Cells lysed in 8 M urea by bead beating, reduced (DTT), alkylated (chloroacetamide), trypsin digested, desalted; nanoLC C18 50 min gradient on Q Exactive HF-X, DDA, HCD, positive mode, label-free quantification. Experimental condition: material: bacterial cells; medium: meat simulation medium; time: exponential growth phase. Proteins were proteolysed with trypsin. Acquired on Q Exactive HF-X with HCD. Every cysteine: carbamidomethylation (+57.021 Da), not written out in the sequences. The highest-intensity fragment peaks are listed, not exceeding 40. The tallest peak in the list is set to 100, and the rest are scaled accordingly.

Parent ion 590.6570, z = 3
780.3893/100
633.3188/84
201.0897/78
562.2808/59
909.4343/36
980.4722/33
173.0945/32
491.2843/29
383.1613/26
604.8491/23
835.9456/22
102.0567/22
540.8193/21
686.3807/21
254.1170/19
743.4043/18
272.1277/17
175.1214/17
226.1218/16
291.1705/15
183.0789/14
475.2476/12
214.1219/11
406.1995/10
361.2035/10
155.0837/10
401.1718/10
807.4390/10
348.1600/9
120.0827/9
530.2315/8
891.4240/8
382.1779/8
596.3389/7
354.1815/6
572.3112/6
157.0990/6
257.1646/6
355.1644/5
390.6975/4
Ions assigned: 102.0567 [E immonium], 157.0990 [b2], 175.1214 [y1], 214.1219 [b3], 382.1779 [b5-17], 491.2843 [y8^2], 540.8193 [y9^2], 596.3389 [y10-17^2], 604.8491 [y10^2], 686.3807 [y11^2], 743.4043 [y12^2], 807.4390 [y14^2], 835.9456 [y15^2]
Proposed peptide: VGGANYQVPIEVRPDR
ID confidence: 0.99
Modified residues: none | Theoretical neutral mass: 1768.9220 Da | Matched intensity: 25% | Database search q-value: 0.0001 | Protein match: Small ribosomal subunit protein uS7 (rpsG, A0A1D2LJ94) | Position in protein: 80-95 | Protein's organism: Brochothrix thermosphacta | Observed mass: 1768.949 Da
Looks chimeric with: EAAEFASNWR/2 at m/z 590.78, with 201.0897 [b2], 272.1277 [b3], 361.2035 [y2], 401.1718 [b4], 475.2476 [y3], 562.2808 [y4], 633.3188 [y5], 780.3893 [y6], 909.4343 [y7], 980.4722 [y8]